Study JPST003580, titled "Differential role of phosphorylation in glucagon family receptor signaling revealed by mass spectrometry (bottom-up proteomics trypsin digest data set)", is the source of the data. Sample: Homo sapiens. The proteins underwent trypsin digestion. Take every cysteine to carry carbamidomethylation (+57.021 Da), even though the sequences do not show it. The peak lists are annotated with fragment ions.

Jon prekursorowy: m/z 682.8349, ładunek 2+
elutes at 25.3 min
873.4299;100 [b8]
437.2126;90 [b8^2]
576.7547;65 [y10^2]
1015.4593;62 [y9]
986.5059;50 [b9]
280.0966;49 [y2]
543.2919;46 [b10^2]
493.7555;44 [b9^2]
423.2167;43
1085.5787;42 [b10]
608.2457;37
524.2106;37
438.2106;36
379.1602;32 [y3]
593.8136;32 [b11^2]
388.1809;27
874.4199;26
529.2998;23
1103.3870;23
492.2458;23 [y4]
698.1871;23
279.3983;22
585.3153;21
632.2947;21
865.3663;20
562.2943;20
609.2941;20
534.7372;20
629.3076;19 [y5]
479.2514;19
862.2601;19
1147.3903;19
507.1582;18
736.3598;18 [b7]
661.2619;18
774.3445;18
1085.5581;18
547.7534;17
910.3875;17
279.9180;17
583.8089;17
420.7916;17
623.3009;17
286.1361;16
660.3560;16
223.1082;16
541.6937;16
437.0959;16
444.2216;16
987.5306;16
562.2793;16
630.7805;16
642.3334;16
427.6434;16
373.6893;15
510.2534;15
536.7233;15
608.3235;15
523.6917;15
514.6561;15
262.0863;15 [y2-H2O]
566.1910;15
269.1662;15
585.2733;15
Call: VLHEAEGHIVTC, probability 99%
Molecular formula: C58H93N17O19S | Calculated monoisotopic mass: 1363.6554 Da | Precursor mass error: -0.1 ppm | Matched intensity: 42% | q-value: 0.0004 | Protein: Small nuclear ribonucleoprotein Sm D3 (SNRPD3, P62318) | Residues: 9-20 | Species: Homo sapiens | Order not fixed by the main ion series: V1-L2, E4-G7